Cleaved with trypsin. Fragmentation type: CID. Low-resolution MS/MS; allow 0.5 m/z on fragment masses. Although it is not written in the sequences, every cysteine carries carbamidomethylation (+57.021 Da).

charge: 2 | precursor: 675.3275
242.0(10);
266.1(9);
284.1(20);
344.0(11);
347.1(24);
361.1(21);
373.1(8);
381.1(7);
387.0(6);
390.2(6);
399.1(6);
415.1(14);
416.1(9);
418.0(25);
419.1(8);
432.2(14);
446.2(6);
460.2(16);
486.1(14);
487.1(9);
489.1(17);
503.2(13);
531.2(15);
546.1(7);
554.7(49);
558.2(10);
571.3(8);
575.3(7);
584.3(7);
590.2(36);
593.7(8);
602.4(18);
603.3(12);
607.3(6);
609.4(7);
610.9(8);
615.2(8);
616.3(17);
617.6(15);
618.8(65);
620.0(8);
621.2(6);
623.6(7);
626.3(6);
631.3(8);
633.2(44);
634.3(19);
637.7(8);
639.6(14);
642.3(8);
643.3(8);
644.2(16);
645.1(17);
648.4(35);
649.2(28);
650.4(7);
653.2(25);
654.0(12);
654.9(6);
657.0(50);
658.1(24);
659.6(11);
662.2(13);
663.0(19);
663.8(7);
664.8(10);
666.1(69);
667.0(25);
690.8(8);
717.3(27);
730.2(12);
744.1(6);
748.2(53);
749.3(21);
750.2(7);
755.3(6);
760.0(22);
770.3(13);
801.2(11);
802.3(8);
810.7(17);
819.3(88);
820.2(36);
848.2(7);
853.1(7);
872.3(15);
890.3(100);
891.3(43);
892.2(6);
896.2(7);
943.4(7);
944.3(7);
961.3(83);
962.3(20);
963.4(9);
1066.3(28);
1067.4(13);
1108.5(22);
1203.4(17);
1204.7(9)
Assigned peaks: 284.1 y2 +HK, 399.1 y3 +D, 546.1 y4 +F, 633.2 y5 +S, 748.2 y6 +D, 819.3 y7 +A, 890.3 y8 +A, 961.3 y9 +A, 1108.5 y10 +F, 554.7 y10(2+), 590.2 y11(2+) +A, 618.8 y12(2+) +G, 242.0 b3 +IGA, 460.2 b5 +FA, 531.2 b6 +A, 717.3 b8 +AD, 1066.3 b11 +SFD, 1203.4 b12 +H, 266.1 y2-H2O, 381.1 y3-H2O, 730.2 y6-H2O, 872.3 y8-H2O, 943.4 y9-H2O, 584.3 b7-H2O, 361.1 a4, 432.2 a5, 503.2 a6, 602.4 b7 or b12(2+), 666.1 prec-H2O(2+), 634.3 y5+i, 749.3 y6+i, 820.2 y7+i, 891.3 y8+i, 962.3 y9+i, 1067.4 b11+i
Shortlist: {"IGAFAAADSFDHK": 0.99}
Modified residues: none
Bonds covered: 12 of 12
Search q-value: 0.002
Peptide ends: one end was not made by the enzyme